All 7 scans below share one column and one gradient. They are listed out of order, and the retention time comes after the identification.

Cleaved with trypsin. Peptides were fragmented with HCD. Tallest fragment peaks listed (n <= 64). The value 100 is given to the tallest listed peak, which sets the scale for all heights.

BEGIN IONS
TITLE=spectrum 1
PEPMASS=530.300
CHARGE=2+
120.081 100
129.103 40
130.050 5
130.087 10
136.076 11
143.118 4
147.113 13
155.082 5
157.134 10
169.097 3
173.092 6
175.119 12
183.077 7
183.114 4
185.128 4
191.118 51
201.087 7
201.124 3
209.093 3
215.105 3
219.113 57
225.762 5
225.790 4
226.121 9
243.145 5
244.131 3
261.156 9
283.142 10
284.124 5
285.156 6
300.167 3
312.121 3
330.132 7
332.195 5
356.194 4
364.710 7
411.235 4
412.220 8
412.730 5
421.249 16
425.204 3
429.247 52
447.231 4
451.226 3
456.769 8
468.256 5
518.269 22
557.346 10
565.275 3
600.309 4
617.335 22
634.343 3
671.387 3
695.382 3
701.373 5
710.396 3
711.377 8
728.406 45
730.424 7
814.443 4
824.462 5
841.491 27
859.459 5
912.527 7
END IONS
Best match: FALGNKPANK (99%)
Matched peaks: {"imm. F": 120.081, "y1-H2O": 129.103, "y1-NH3": 130.087, "y1": 147.113, "int. AL-CO": 157.134, "int. PA": 169.097, "int. AL": 185.128, "a2": 191.118, "b2": 219.113, "y2-H2O": 243.145, "y2-NH3": 244.131, "y2": 261.156, "int. PAN": 283.142, "int. LGN": 285.156, "int. GNK": 300.167, "b3": 332.195, "b7-NH3²⁺": 356.194, "b7²⁺": 364.710, "y4-H2O": 411.235, "y4-NH3": 412.220, "y8²⁺": 421.249, "y4": 429.247, "y9²⁺": 456.769, "y5": 557.346, "y6": 671.387, "b7-H2O": 710.396, "b7-NH3": 711.377, "b7": 728.406, "y8-NH3": 824.462, "y8": 841.491, "y9": 912.527}
tR = 19.2 min

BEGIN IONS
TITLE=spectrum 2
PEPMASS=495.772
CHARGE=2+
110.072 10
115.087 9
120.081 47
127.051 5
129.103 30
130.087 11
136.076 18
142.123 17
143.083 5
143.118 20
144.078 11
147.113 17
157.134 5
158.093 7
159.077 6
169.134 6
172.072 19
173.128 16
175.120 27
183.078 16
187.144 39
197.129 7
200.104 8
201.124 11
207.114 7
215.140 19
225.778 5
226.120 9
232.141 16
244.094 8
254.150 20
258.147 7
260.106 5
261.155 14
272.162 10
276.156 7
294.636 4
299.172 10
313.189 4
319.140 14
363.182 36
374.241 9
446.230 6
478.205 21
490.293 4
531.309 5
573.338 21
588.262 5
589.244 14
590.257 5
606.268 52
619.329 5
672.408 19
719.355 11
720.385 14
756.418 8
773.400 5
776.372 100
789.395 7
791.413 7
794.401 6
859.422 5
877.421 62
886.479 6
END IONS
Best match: NGFVAQLNK (99%)
Matched peaks: {"imm. F": 120.081, "y1-H2O": 129.103, "y1-NH3": 130.087, "a2": 144.078, "y1": 147.113, "b2": 172.072, "y2": 261.155, "b3": 319.140, "y3": 374.241, "y5": 573.338, "y6": 672.408}
tR = 26.8 min

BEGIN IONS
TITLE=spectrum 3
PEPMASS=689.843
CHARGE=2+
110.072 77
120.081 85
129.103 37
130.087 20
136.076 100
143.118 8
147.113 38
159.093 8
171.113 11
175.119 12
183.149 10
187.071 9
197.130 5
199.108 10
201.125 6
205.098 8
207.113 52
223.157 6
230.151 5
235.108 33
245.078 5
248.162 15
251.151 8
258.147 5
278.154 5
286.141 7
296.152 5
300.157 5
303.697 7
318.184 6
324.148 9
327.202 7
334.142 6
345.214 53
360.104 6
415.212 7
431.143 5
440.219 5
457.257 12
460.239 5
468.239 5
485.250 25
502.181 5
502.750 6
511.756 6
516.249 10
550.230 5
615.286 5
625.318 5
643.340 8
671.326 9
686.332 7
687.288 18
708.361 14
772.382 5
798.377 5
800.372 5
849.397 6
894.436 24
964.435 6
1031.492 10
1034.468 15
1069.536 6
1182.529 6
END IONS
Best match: SFLHWTFDPTK (99%)
Matched peaks: {"imm. H": 110.072, "imm. F": 120.081, "y1-H2O": 129.103, "y1-NH3": 130.087, "y1": 147.113, "imm. W": 159.093, "int. PT-CO": 171.113, "int. PT": 199.108, "a2": 207.113, "int. LH-CO": 223.157, "y2-H2O": 230.151, "b2": 235.108, "y2": 248.162, "int. LH": 251.151, "int. HW-CO": 296.152, "int. HW": 324.148, "y3-H2O": 327.202, "y3": 345.214, "a4": 457.257, "y4": 460.239, "b4": 485.250, "y8²⁺": 516.249, "int. WTFD": 550.230, "a5": 643.340, "b5": 671.326, "y6": 708.361, "b6": 772.382, "y7": 894.436, "y8": 1031.492, "b8": 1034.468}
Apparently also in the isolation window: YAADEDAFFADYAEAHMK, 3+, precursor 688.96. Ions: y2 278.154, y3 415.212, y6 686.332, y7 849.397, y10 1182.529
tR = 48.3 min

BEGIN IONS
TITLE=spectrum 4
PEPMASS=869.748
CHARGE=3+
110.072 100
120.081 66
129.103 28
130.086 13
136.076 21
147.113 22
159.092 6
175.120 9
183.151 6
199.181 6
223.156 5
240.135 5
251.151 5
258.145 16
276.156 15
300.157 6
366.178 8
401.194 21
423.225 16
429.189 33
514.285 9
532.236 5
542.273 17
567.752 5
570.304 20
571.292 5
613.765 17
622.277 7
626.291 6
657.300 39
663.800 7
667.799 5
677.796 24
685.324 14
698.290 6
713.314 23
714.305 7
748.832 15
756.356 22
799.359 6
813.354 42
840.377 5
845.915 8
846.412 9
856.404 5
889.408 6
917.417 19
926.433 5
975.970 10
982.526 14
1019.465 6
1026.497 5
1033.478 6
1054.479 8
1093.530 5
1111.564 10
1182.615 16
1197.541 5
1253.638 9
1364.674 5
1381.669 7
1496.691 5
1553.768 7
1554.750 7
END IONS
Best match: SGFHIDPYHGDQAAELLADFFEK (90%)
Matched peaks: {"imm. H": 110.072, "imm. F": 120.081, "y1-H2O": 129.103, "y1-NH3": 130.086, "imm. Y": 136.076, "y1": 147.113, "int. HI-CO": 223.156, "int. HI": 251.151, "y2-H2O": 258.145, "y2": 276.156, "int. LAD": 300.157, "int. HID": 366.178, "a4": 401.194, "y3": 423.225, "b4": 429.189, "b5": 542.273, "b11²⁺": 613.765, "b6": 657.300, "b12²⁺": 677.796, "y5": 685.324, "int. PYHGDQ": 698.290, "b13²⁺": 713.314, "b14²⁺": 748.832, "y6": 756.356, "b15²⁺": 813.354, "y15²⁺": 845.915, "y15²⁺ M+1": 846.412, "b8": 917.417, "b17²⁺": 926.433, "y17²⁺": 975.970, "y8": 982.526, "b19²⁺": 1019.465, "y18²⁺": 1033.478, "b9": 1054.479, "y9": 1111.564, "y10": 1182.615, "y11": 1253.638, "y12-NH3": 1364.674, "y14": 1553.768}
tR = 66.5 min

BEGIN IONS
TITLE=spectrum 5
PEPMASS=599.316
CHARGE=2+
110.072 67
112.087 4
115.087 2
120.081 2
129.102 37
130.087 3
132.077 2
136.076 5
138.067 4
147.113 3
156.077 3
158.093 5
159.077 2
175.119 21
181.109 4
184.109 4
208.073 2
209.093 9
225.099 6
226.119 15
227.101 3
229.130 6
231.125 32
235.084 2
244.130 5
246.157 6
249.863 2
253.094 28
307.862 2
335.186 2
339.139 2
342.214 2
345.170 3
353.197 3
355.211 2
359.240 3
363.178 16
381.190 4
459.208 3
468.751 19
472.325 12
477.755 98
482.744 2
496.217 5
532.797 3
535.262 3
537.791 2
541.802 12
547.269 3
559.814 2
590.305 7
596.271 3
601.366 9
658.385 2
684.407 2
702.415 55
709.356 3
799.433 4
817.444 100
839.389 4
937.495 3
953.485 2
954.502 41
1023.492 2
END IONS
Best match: DKHDTELIAR (99%)
Matched peaks: {"imm. H": 110.072, "imm. R-NH3": 112.087, "y1-NH3": 158.093, "y1": 175.119, "int. HD-CO": 225.099, "b2-H2O": 226.119, "b2-NH3": 227.101, "y2-NH3": 229.130, "b2": 244.130, "y2": 246.157, "int. HD": 253.094, "y3-NH3": 342.214, "a3": 353.197, "y3": 359.240, "b3-H2O": 363.178, "b3": 381.190, "int. DTEL": 459.208, "y8-H2O²⁺": 468.751, "y4": 472.325, "y8²⁺": 477.755, "b4": 496.217, "y9-H2O²⁺": 532.797, "y9²⁺": 541.802, "precursor-H2O²⁺": 590.305, "y5": 601.366, "y6-H2O": 684.407, "y6": 702.415, "y7-H2O": 799.433, "y7": 817.444, "b7": 839.389, "y8": 954.502}
tR = 17.2 min

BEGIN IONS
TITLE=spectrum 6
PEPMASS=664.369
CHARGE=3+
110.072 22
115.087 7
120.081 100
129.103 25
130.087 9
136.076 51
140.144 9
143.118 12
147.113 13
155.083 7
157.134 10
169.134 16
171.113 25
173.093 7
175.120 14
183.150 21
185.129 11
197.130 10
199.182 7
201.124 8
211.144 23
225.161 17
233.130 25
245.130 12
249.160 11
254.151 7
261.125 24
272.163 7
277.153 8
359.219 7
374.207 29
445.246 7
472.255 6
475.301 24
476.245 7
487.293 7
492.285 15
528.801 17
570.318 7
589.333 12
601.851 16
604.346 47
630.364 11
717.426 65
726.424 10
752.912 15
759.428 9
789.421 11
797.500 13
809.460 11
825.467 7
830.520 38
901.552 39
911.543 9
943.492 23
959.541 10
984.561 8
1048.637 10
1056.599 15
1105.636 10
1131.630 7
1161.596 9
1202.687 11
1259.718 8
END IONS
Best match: LPYLASSGPGFALLETARK (95%)
Matched peaks: {"imm. F": 120.081, "y1-H2O": 129.103, "y1-NH3": 130.087, "imm. Y": 136.076, "y1": 147.113, "int. GP": 155.083, "int. LA-CO": 157.134, "int. TA": 173.093, "a2": 183.150, "int. LA": 185.129, "b2": 211.144, "int. PY-CO": 233.130, "int. LAS-H2O": 254.151, "int. PY": 261.125, "int. LAS": 272.163, "y6²⁺": 359.219, "b3": 374.207, "int. PYLA": 445.246, "y4": 475.301, "b4": 487.293, "y11²⁺": 601.851, "y5": 604.346, "y12²⁺": 630.364, "y6": 717.426, "y15²⁺": 752.912, "b8": 789.421, "y16²⁺": 809.460, "y7": 830.520, "y8": 901.552, "b10": 943.492, "y10": 1105.636, "b12": 1161.596, "y11": 1202.687, "y12": 1259.718}
tR = 53.7 min

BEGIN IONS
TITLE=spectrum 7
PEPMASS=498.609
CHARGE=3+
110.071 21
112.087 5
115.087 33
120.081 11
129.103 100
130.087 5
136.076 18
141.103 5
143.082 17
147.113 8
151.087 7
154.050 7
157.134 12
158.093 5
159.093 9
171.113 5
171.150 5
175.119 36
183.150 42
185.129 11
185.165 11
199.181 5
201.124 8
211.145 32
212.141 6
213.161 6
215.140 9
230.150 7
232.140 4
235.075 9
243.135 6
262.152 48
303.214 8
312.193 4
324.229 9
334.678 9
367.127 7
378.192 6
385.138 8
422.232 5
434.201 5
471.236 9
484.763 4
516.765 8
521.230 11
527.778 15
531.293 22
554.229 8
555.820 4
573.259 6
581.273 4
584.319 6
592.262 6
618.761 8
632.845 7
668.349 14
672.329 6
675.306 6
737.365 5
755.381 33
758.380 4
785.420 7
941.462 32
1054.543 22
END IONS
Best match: KTPILWSHGIADR (90%)
Matched peaks: {"imm. H": 110.071, "imm. R-NH3": 112.087, "y1-NH3": 158.093, "imm. W": 159.093, "y1": 175.119, "b2-H2O": 212.141, "b2": 230.150, "int. TPI": 312.193, "int. PIL": 324.229, "y6²⁺": 334.678, "y7²⁺": 378.192, "y11³⁺": 422.232, "y8²⁺": 471.236, "y9²⁺": 527.778, "y5": 531.293, "y10²⁺": 584.319, "y11²⁺": 632.845, "y6": 668.349, "y7-H2O": 737.365, "y7": 755.381, "y8": 941.462, "y9": 1054.543}
tR = 27.7 min